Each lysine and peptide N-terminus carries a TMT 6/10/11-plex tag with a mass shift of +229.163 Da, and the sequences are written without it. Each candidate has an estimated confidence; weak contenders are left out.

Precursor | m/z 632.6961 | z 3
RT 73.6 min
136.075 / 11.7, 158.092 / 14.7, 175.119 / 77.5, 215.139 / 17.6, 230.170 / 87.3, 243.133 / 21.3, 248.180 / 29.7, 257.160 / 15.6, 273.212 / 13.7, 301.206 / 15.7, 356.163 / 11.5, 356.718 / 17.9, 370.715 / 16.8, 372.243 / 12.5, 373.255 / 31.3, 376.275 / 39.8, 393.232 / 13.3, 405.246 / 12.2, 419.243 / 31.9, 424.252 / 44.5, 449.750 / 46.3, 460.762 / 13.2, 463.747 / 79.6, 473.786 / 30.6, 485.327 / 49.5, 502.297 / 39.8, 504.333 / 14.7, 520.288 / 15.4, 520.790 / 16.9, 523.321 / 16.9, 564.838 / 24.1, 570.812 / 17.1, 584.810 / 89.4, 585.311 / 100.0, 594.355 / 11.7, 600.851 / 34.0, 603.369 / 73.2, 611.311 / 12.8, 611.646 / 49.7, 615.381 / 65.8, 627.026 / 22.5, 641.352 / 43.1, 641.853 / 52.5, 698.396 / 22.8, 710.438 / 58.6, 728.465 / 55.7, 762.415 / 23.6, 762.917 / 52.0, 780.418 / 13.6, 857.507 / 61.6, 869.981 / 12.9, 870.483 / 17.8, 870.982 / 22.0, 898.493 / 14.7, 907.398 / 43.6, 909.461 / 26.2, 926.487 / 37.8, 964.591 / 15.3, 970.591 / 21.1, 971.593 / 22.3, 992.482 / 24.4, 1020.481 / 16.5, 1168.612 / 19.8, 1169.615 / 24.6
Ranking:
1. RPAGEGEIEIIEVVR (0.99)
Chemical formula: C80[13C]4H143N22[15N]O26
Theoretical neutral mass: 1895.0679 Da
Mass error: -0.8 ppm
Matched intensity: 52%
Bonds covered: 8 of 14
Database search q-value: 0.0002
Protein: Titin (sls, Q9I7U4)
Residues: 14328-14342
Annotation: {"158.092": "y1-NH3", "175.119": "y1", "230.170": "tag ion", "257.160": "y2-NH3", "370.715": "b5^2", "373.255": "y3", "463.747": "b7^2", "502.297": "y4", "520.288": "b8^2", "520.790": "b8^2+i", "584.810": "b9^2", "585.311": "b9^2+i", "594.355": "b4-NH3", "615.381": "y5", "641.352": "b10^2", "641.853": "b10^2+i", "728.465": "y6", "762.415": "b12^2", "780.418": "b6-NH3", "857.507": "y7", "898.493": "a7", "909.461": "b7-NH3", "926.487": "b7", "970.591": "y8", "971.593": "y8+i", "1168.612": "b9", "1169.615": "b9+i"}

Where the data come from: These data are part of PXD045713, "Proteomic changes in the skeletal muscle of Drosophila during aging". Organism: Drosophila melanogaster. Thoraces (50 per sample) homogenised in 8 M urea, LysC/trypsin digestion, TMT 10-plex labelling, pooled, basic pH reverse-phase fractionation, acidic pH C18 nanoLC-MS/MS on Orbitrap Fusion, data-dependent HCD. Recorded for this sample: run type: fraction series; strain: w1118; material: thorax (skeletal muscle), male; mixed conditions: age 1 week and 8 weeks; fraction: 5. Proteolytic enzyme: trypsin. The fragmentation method was HCD, and the measurements were made on Orbitrap Fusion.